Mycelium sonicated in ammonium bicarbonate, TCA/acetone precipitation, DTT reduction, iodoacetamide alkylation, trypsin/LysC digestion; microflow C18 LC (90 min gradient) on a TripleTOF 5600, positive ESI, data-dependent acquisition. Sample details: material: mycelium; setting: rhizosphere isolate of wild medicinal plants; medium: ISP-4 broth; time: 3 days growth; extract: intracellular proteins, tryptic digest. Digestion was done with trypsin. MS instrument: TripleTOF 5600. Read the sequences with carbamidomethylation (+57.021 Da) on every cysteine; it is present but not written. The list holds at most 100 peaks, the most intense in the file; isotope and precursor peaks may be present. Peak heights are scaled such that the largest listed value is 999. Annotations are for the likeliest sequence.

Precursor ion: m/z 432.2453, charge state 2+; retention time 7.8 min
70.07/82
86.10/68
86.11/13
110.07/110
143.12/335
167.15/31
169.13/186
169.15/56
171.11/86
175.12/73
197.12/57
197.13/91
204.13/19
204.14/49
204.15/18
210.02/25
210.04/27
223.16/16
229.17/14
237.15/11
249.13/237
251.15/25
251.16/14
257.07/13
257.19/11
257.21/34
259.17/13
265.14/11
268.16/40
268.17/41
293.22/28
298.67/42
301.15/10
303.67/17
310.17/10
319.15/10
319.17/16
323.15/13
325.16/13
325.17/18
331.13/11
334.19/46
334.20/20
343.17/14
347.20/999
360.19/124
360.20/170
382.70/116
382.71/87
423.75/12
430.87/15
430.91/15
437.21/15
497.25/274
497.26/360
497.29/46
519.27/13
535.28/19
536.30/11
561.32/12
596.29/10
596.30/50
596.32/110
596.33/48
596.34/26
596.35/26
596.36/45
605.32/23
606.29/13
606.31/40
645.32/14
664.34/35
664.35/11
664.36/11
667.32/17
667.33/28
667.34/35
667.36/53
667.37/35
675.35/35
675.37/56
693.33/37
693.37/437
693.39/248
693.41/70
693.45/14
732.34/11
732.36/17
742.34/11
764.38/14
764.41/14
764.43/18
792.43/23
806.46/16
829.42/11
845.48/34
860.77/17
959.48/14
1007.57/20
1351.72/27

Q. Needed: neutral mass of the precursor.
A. In daltons, 862.476, from (m/z − 1.00728) × 2.

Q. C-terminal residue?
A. Arginine (R)

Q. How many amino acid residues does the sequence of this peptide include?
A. The peptide has 8 residues.

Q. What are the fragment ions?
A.
70.07 → immonium P
86.10 → immonium L/I
110.07 → immonium H
143.12 → a2+
171.11 → b2+
175.12 → y1+
249.13 → y4++
268.16 → b3+
298.67 → y5++
323.15 → internal HGQ
334.19 → internal PVH
343.17 → y3-NH3+
347.20 → y6++
360.20 → y3+
497.26 → y4+
519.27 → internal PVHGQ
561.32 → b6+
596.33 → y5+
693.37 → y6+
806.46 → y7+

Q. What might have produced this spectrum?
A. GLPVHGQR
Chance of being right: 99%